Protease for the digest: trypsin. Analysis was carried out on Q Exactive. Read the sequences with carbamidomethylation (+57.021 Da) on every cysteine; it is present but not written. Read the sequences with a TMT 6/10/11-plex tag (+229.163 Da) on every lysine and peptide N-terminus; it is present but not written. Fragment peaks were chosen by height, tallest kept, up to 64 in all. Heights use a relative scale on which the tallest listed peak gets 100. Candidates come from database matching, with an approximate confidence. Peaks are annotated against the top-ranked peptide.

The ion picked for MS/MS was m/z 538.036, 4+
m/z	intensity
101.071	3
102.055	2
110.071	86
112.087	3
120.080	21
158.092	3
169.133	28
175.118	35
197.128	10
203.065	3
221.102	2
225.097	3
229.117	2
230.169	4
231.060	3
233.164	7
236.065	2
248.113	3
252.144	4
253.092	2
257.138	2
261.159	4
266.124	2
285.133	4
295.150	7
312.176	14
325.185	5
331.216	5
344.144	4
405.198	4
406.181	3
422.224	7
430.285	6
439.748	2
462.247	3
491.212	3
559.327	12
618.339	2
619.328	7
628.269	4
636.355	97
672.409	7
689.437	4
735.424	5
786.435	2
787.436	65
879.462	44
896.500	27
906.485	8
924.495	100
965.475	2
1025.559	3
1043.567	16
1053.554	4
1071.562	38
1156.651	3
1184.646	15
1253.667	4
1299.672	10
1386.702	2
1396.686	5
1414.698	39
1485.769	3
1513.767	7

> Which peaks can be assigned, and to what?
175.118 y1, 312.176 y2, 636.355 y5, 735.424 y6, 965.475 y8, 331.216 b1, 430.285 b2, 559.327 b3, 672.409 b4, 787.436 b5, 924.495 b6, 1071.562 b7, 1184.646 b8, 1299.672 b9, 1414.698 b10, 1513.767 b11, 158.092 y1-NH3, 295.150 y2-NH3, 422.224 y3-H2O, 619.328 y5-NH3, 906.485 b6-H2O, 1053.554 b7-H2O, 1396.686 b10-H2O, 896.500 a6, 1043.567 a7, 1156.651 a8, 1386.702 a10, 1485.769 a11, 169.133 internal VP-CO, 197.128 internal VP, 203.065 internal N[+0.9840]D-CO, 225.097 internal DH-CO, 229.117 internal VE, 231.060 internal N[+0.9840]D, 233.164 internal FL-CO, 253.092 internal DH, 257.138 internal HF-CO, 261.159 internal FL, 266.124 internal QH, 285.133 internal HF, 325.185 internal PVQ, 344.144 internal LN[+0.9840]D, 462.247 internal PVQH, 491.212 internal FLN[+0.9840]D, 101.071 imm. Q, 102.055 imm. E, 110.071 imm. H, 112.087 imm. R-NH3, 120.080 imm. F, 230.169 whole tag

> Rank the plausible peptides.
TVELDHFLN[+0.9840]DVPVQHR
Match confidence: 0.98

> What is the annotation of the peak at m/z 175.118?
The ion observed at m/z 175.118 is y1. It represents the last residue (R), charge 1+.

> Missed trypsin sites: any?
No missed sites.